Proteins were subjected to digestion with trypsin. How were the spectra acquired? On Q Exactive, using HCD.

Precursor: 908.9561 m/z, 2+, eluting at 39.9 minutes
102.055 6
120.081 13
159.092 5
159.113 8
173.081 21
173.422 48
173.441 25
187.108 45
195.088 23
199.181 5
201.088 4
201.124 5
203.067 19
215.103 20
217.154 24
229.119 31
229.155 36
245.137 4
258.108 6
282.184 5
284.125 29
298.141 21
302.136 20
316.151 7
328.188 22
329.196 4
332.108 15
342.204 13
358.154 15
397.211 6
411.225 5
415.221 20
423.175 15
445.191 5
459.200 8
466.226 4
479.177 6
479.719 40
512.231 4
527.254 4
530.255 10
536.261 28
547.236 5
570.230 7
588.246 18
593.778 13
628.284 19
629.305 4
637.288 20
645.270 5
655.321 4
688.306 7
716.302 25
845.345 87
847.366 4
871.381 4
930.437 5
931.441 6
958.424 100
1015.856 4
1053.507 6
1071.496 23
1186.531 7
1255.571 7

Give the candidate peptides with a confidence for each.
GHYTEGAELIDSVLDVV
Match confidence: confident, 99%

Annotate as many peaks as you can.
958.424 b9
845.345 b8
187.108 int(SV)
479.719 b9++
229.119 int(ID)
284.125 int(DSV-H2O)
536.261 b10++
716.302 b7
217.154 y2
1071.496 b10
195.088 b2
328.188 int(VLD)
298.141 int(IDS-H2O)
637.288 b12++
215.103 int(DV)
415.221 int(IDSV)
302.136 int(DSV)
628.284 b12-H2O++
203.067 int(DS)
588.246 b5
358.154 b3
423.175 b8++
342.204 int(LID)
593.778 b11++
159.113 int(SV-CO)
459.200 b4
688.306 a7
1255.571 b12-H2O
316.151 int(IDS)
1186.531 b11
570.230 b5-H2O
258.108 int(EGA)
1053.507 b10-H2O
102.055 imm E
931.441 a9 isotope
930.437 a9
201.124 int(ID-CO)
645.270 b6
201.088 int(AE)
527.254 b10-H2O++

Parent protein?
Tubulin beta-4 chain (TUBB4, P24636), residues 104 to 120 (other genes whose proteins hold it: 8).